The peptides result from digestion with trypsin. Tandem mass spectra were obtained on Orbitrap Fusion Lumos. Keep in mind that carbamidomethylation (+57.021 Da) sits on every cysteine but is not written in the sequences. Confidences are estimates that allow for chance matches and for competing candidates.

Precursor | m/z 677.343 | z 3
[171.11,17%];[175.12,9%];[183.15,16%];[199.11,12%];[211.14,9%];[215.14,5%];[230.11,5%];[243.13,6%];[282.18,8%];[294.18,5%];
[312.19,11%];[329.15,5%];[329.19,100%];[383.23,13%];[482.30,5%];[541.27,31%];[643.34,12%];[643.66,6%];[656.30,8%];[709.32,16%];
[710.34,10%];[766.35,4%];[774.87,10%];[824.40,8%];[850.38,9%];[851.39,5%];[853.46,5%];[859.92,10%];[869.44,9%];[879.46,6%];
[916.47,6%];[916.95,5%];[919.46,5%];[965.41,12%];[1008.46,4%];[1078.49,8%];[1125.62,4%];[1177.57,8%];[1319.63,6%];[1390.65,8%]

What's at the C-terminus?
Arginine, i.e. R.

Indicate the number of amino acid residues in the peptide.
19 residues.

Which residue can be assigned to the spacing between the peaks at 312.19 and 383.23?
Gap 71.04: alanine (A), residue mass 71.04.

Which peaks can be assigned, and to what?
a2 = 171.11; y1 = 175.12; int. PL-CO = 183.15; b2 = 199.11; int. PL = 211.14; int. EL-CO = 215.14; int. EL = 243.13; int. PLA = 282.18; b3-H2O = 294.18; b3 = 312.19; y3 = 329.19; b4 = 383.23; b5 = 482.30; y5 = 541.27; y18^3 = 643.66; y6 = 656.30; y13^2 = 710.34; y14-NH3^2 = 766.35; y14^2 = 774.87; y15^2 = 824.40; y8 = 850.38; y16-NH3^2 = 851.39; b8 = 853.46; y16^2 = 859.92; y17^2 = 916.47; b18-H2O^2 = 919.46; y9 = 965.41; y10 = 1078.49; y11 = 1177.57

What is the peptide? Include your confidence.
#1 TPLAVELEVLDGHDPDPGR, probability 99%